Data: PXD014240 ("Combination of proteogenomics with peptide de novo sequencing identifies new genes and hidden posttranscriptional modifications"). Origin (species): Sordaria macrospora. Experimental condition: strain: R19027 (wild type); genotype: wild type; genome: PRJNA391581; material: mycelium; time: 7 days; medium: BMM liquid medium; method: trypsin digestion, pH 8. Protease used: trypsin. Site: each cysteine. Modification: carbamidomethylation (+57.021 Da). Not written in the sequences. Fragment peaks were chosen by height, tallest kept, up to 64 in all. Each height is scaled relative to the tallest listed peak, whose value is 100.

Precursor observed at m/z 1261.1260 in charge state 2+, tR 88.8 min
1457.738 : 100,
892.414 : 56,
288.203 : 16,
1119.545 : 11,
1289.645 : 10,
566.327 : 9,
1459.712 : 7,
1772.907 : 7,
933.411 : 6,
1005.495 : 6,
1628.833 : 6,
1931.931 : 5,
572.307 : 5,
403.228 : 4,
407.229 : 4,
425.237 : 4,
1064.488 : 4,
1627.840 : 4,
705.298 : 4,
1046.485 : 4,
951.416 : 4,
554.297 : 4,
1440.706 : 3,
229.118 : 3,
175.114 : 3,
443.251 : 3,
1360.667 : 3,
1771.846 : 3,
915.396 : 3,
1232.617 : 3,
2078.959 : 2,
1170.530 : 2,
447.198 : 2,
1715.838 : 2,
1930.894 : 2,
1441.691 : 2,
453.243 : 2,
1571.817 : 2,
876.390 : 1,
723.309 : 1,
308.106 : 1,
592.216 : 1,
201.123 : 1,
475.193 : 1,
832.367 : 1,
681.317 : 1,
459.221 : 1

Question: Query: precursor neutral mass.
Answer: Computed: 2520.237 Da. Method: (m/z − 1.00728) × 2.

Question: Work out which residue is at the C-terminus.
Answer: R, that is, arginine.

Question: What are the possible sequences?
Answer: EVLTFCGSGIPAGINIPNYDDIR, 0.99

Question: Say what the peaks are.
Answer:
201.12  a_2+
229.12  b_2+
288.20  y_2+
308.11  int. FC
403.23  y_3+
425.24  b_4-H2O+
443.25  b_4+
453.24  int. PAGIN
566.33  int. PAGINI
572.31  b_5-H2O+
681.32  y_5+
876.39  b_8-H2O+
892.41  y_7+
933.41  b_9-H2O+
951.42  b_9+
1005.50  y_8+
1046.49  b_10-H2O+
1064.49  b_10+
1119.55  y_9+
1232.62  b_12+
1289.65  b_13+
1360.67  y_12+
1440.71  y_13-NH3+
1457.74  y_13+
1627.84  y_15+
1628.83  y_15+ isotope
1931.93  y_18+
2078.96  y_19+

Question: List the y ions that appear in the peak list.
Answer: y2, y3, y5, y7, y8, y9, y12, y13, y15, y18 and y19.